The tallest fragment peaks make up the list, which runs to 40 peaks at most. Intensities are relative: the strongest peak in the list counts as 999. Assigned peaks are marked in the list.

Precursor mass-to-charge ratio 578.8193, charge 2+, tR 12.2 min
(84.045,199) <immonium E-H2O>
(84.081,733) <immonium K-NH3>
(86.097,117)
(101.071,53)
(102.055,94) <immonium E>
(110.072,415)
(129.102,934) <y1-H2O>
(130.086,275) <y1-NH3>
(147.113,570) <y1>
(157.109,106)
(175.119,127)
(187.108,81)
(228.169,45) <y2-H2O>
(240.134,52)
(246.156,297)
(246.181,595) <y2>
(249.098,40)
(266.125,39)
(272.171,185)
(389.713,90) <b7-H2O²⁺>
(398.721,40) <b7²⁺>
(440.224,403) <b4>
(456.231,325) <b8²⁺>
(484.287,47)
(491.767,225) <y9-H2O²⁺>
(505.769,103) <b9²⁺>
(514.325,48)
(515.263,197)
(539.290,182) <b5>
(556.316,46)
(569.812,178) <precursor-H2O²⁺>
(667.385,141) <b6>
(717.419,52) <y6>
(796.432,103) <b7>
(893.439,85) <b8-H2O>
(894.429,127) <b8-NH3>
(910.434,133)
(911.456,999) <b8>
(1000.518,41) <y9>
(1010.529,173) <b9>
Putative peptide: RPADVKEDVK, probability 99%
Modified residues: none
Error: -0.6 ppm
Matched intensity: 77%
Bonds covered: 7 of 9
Source protein: ADD (MEDL_12448, A0A8S3QPR8)
Protein positions: 33-42
Organism: Mytilus edulis
Observed mass: 1155.624 Da
Stretches of unproven order: P2-D4

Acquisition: Source organism: Mytilus edulis. Proteins were digested with trypsin. Data acquired on Q Exactive.